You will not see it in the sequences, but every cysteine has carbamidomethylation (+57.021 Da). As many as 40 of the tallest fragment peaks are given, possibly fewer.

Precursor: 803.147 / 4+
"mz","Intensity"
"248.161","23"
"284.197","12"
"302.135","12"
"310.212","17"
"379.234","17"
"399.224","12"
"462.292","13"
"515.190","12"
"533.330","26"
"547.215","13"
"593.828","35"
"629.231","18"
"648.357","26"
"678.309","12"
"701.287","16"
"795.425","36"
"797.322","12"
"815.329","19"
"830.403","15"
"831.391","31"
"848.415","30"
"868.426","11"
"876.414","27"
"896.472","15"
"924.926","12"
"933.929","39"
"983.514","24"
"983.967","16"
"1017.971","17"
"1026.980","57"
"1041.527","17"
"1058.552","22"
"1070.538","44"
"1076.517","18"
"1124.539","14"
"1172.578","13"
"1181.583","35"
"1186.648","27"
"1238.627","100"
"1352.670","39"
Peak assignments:
- y2, 248.161
- y4, 462.292
- y5, 533.330
- y6, 648.357
- y7, 795.425
- y8, 896.472
- y9, 983.514
- y10, 1070.538
- y12, 1238.627
- y13, 1352.670
- y16++, 876.414
- y17++, 933.929
- y19++, 1026.980
- y20++, 1076.517
- y22++, 1181.583
- b3, 284.197
- b4, 399.224
- b8, 848.415
- b10, 1058.552
- y11-NH3, 1124.539
- y17-H2O++, 924.926
- y19-H2O++, 1017.971
- y22-H2O++, 1172.578
- b8-H2O, 830.403
- b8-NH3, 831.391
- b10-NH3, 1041.527
- internal SVD, 302.135
- internal PLV, 310.212
- internal DFN[Deamidated]H, 515.190
Candidates: {"GILDYNTAPLVSVDFN[Deamidated]HNPASSTFDATLTK": "medium", "GILDYNTAPLVSVDFNHN[Deamidated]PASSTFDATLTK": "very low"}

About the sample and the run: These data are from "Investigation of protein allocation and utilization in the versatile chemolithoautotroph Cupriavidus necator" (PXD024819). Source organism: Cupriavidus necator H16. Experimental condition: strain: H16 (DSM 428); genome: GCA_000009285.2; material: whole cells; setting: chemostat steady state; medium: minimal medium, ammonium limitation (fructose carbon source); dilution rate: 0.25 per hour. Digestion of the proteins employed trypsin. Fragmentation was carried out by HCD, with Q Exactive HF as the instrument.